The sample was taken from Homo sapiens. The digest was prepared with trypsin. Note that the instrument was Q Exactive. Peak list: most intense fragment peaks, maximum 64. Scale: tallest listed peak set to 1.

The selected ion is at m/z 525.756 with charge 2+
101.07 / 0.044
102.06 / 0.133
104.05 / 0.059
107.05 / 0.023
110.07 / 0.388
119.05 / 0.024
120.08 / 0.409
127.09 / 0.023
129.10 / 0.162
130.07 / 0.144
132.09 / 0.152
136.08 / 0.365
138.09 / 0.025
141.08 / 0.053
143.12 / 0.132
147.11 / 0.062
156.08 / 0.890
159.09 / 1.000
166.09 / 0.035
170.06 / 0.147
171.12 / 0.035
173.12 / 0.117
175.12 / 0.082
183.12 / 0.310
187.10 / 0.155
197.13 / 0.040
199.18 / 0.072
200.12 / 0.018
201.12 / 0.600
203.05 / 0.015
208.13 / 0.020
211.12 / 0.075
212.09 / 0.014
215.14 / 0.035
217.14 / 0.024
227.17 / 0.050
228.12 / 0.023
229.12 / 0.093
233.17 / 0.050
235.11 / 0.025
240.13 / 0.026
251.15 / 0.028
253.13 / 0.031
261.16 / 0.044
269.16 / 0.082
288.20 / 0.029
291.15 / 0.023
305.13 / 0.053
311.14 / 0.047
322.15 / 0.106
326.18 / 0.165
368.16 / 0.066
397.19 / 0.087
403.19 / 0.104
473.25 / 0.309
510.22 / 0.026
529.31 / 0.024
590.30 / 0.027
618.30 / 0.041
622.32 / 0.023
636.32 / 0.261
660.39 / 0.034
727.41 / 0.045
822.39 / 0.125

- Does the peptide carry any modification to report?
  No, none.

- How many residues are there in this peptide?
  Peptide length = 8 residues.

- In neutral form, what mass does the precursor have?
  1049.497 Da, which is the difference m/z − 1.00728 multiplied by 2.

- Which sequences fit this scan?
  EVWYFGLH (almost certain, 99%)

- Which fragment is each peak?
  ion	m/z
y1	156.08
y2	269.16
y3	326.18
y4	473.25
y5	636.32
y6	822.39
b2	229.12
y2-H2O	251.15
b3-H2O	397.19
a1	102.06
a2	201.12
int YF	311.14
int YFG	368.16
immonium H	110.07
immonium F	120.08
immonium Y	136.08
immonium W	159.09

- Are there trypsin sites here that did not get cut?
  There are none.

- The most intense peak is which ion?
  The identity of the m/z 159.09 peak is immonium W: the immonium ion of tryptophan.

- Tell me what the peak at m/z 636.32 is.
  The peak at m/z 636.32 is y5: the last 5 residues (YFGLH), charge 1+.